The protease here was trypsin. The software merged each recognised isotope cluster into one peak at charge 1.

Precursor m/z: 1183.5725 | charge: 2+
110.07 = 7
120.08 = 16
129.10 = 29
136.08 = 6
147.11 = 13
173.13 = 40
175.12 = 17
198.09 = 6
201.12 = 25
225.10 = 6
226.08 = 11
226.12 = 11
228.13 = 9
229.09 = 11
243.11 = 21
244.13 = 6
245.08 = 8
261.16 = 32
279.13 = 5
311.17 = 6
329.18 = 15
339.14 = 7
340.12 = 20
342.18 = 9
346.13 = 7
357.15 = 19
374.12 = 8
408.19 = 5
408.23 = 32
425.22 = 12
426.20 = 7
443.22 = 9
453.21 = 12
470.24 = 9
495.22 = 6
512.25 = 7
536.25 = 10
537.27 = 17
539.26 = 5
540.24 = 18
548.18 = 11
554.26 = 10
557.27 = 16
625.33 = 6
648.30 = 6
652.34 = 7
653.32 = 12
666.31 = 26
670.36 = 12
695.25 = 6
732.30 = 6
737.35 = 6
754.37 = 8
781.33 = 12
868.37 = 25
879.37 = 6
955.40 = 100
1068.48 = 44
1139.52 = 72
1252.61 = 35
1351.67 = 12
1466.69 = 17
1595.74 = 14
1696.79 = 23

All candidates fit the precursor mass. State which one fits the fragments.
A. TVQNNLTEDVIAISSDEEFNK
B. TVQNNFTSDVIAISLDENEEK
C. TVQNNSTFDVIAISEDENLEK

Answer: A (TVQNNLTEDVIAISSDEEFNK).

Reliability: 99%
Peaks accounted for: 120.08 -> immonium F; 129.10 -> y1-H2O; 147.11 -> y1; 173.13 -> a2; 201.12 -> b2; 228.13 -> int. VQ; 229.09 -> int. NN; 243.11 -> int. QN; 244.13 -> y2-NH3; 245.08 -> int. ED; 261.16 -> y2; 311.17 -> b3-H2O; 329.18 -> b3; 342.18 -> int. VQN; 346.13 -> int. TED; 357.15 -> int. QNN; 374.12 -> int. DEE; 425.22 -> b4-H2O; 426.20 -> b4-NH3; 443.22 -> b4; 470.24 -> int. QNNL; 537.27 -> y4; 539.26 -> b5-H2O; 540.24 -> b5-NH3; 557.27 -> b5; 648.30 -> y5-H2O; 652.34 -> b6-H2O; 653.32 -> b6-NH3; 666.31 -> y5; 670.36 -> b6; 754.37 -> b7-NH3; 781.33 -> y6; 868.37 -> y7; 955.40 -> y8; 1068.48 -> y9; 1139.52 -> y10; 1252.61 -> y11; 1351.67 -> y12; 1466.69 -> y13; 1595.74 -> y14; 1696.79 -> y15